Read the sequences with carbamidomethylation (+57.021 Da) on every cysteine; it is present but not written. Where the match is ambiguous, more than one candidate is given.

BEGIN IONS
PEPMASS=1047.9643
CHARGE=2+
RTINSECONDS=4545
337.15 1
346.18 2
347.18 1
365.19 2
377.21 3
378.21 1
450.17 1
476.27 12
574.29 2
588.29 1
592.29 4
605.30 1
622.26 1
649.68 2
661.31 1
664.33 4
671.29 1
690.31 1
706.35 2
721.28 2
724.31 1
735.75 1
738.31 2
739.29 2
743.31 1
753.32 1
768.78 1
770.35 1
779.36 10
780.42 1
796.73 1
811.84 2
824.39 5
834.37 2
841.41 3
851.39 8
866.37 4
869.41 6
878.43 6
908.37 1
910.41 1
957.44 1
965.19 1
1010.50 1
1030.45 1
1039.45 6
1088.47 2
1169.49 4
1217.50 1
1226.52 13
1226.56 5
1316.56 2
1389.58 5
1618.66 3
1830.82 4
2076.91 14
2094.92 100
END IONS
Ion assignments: 377.21 -> y3 | 476.27 -> y4 | 664.33 -> y6 | 779.36 -> y7 | 878.43 -> y8 | 1169.49 -> y10 | 1226.52 -> y11 | 1389.58 -> y12 | 1618.66 -> y14 | 866.37 -> y15++ | 1830.82 -> y16 | 592.29 -> b5 | 706.35 -> b6 | 869.41 -> b7 | 1217.50 -> b10 | 1316.56 -> b11 | 743.31 -> y13-H2O++ | 957.44 -> y17-H2O++ | 346.18 -> b3-H2O | 574.29 -> b5-H2O | 851.39 -> b7-H2O | 841.41 -> a7 | 1039.45 -> p-NH3++ | 2094.92 -> p
Match: YTVIDNYGCMVDGMVTEK (99%)
Calculated monoisotopic mass: 2093.9108 Da
Precursor mass error: +1.5 ppm
Bonds covered: 12 of 17
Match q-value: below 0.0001
Measured neutral mass: 2093.914 Da
Residues the ladder does not order: Y1-T2, C9-M10, G13-M14, T16-K18

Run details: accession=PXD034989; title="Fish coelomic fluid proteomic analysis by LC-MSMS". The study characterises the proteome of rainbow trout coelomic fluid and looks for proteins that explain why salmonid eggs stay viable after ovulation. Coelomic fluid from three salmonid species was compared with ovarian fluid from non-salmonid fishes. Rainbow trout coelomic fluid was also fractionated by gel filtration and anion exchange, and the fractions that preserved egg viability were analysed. The peptides come from proteins digested with trypsin. Instrument used: timsTOF Pro.